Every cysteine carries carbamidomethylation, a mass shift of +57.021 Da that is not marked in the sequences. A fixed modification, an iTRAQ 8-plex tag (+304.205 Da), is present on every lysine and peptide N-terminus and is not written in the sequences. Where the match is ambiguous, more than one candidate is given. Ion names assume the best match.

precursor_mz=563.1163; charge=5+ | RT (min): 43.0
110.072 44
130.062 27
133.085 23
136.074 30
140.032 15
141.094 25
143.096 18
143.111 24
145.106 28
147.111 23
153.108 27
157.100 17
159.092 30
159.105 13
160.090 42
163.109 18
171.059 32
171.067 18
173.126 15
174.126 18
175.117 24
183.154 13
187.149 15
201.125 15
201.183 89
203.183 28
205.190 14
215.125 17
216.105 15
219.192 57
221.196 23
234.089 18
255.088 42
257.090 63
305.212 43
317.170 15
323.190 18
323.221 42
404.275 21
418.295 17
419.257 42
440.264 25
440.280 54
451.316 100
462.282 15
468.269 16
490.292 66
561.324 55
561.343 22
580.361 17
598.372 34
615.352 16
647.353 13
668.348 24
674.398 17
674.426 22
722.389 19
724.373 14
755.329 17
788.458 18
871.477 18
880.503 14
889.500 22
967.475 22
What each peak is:
  110.072 imm(H)
  136.074 imm(Y)
  305.212 whole tag
  419.257 b1
  451.316 y1
  490.292 b2
  561.324 b3
  674.426 b4
  788.458 b5
  871.477 b6-H2O
  889.500 b6
Plausible peptides:
1. NAALNTIVTVYNVHGDQVFK	probable, 90%
Mods: only the fixed ones; Precursor error: -3.2 ppm; Matched intensity: 26%; Backbone bonds with an ion: 7 of 19; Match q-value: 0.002; From protein: Cytoskeleton-associated protein 5 (Ckap5, A2AGT5); Residues: 1384-1403; Protein's organism: Mus musculus; Residues the ladder does not order: I7-F19

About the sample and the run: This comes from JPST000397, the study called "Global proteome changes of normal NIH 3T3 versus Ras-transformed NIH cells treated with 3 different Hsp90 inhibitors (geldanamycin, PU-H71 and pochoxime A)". The sample was obtained from Mus musculus. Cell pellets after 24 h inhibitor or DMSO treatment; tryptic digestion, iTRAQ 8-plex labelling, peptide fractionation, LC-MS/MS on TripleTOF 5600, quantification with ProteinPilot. Sample details: material: cultured fibroblast cells; time: 24 h treatment; medium: DMEM with 10% fetal bovine serum; mixed in run: normal NIH-3T3 and Ras-transformed NIH-3T3 cells treated with vehicle (DMSO), geldanamycin, PU-H71 or pochoxime A. Protein digestion was performed with trypsin. For these measurements the instrument was TripleTOF 5600.